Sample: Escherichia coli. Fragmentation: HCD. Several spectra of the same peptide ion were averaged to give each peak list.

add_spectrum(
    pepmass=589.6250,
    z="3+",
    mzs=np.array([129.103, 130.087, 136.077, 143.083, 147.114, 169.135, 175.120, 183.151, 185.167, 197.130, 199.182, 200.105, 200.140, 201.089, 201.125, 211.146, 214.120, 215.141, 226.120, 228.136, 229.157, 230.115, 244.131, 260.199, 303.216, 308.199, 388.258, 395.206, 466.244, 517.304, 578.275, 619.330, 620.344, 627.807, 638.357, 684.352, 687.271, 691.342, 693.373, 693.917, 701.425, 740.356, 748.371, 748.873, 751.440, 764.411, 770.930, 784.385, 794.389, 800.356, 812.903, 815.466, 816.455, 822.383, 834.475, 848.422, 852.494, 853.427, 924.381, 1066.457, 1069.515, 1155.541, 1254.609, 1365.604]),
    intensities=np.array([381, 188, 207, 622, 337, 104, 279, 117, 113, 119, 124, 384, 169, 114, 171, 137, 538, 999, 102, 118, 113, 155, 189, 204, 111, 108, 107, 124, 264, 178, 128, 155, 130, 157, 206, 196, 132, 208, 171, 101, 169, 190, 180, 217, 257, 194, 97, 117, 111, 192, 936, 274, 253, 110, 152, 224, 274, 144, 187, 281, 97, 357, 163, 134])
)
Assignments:
147.114: y1+
260.199: y2+
388.258: y3+
517.304: y4+
701.425: y6+
816.455: y7+
1155.541: y10+
578.275: y10++
1254.609: y11+
627.807: y11++
684.352: y12++
748.873: y13++
784.385: y14++
812.903: y15++
848.422: y16++
143.083: b2+
200.105: b3+
1066.457: b11+
129.103: y1-H2O+
130.087: y1-NH3+
740.356: y13-NH3++
Plausible peptides:
  AAGAELVGMEDLAEQIK with a sodium ion in place of a proton (+21.982 Da); the site is not settled	confident